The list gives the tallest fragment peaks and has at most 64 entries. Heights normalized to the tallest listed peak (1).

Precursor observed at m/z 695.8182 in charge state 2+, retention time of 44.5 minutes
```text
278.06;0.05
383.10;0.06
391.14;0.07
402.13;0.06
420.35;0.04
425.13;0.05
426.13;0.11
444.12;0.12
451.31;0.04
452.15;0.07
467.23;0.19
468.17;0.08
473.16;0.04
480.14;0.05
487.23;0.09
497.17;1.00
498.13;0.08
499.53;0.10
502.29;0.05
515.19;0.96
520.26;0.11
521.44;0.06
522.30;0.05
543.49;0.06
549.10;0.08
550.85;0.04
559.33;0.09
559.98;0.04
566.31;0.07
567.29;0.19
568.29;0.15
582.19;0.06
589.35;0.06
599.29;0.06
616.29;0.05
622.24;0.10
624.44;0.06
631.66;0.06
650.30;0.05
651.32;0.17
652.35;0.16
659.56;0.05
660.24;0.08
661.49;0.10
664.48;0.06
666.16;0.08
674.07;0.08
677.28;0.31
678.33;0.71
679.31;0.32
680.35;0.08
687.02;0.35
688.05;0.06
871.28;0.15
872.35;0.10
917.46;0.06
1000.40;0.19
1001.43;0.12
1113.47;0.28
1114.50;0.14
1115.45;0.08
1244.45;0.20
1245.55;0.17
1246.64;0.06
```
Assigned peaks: 278.06 [y2+]; 391.14 [y3+]; 520.26 [y4+]; 559.33 [y8++]; 871.28 [b7+]; 1000.40 [b8+]; 1113.47 [b9+]; 1244.45 [b10+]; 502.29 [y4-H2O+]; 582.19 [b5-H2O+]; 687.02 [p-H2O++]; 872.35 [b7+ M+1]; 1001.43 [b8+ M+1]; 1114.50 [b9+ M+1]; 1245.55 [b10+ M+1]
Likeliest peptide: SGEYYRDEIMK - 99%
Chemical formula: C60H91N15O21S | Monoisotopic mass: 1389.6235 Da | Matched intensity: 24% | Backbone bonds with an ion: 5 of 10 | Source protein: Probable butyrate kinase (buk, A0A7V9Z3I8) | Organism: Thermaerobacillus caldiproteolyticus | Stretches of unproven order: S1-E3, Y4-D7

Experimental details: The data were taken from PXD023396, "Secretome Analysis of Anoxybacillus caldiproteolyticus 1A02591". Sample origin: Thermaerobacillus caldiproteolyticus. Sample conditions: strain: 1A02591; material: culture supernatant (secretome); medium: casein medium (0.3% casein, 0.2% yeast extract, artificial seawater, pH 7.5); time: 12 h growth at 55°C; extract: TCA/acetone precipitated proteins, trypsin digest; genome: JAEILW000000000. The peptides come from proteins digested with trypsin. Mass spectrometer LTQ Orbitrap Elite, fragmentation CID. Fragment masses are of low resolution, good to about 0.5 m/z.